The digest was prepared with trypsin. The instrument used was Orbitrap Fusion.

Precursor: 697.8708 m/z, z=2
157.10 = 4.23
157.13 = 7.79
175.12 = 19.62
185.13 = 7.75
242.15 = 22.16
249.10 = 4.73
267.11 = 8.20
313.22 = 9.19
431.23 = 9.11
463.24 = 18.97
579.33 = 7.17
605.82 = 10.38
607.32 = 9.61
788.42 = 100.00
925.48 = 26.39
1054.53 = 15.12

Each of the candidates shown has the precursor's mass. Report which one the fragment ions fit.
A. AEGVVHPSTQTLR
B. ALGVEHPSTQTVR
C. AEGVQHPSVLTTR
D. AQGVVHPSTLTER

Answer: B (ALGVEHPSTQTVR). The number of matched b and y ions is 1 for A, 9 for B, 1 for C and 1 for D.

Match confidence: secure
Fragment matches: {"y1": 175.12, "y7": 788.42, "y8": 925.48, "y8^2": 463.24, "y9": 1054.53, "y11^2": 605.82, "b2": 185.13, "b3": 242.15, "b6": 607.32, "a2": 157.13, "a6": 579.33, "int. GV": 157.10, "int. EH-18": 249.10, "int. EH": 267.11}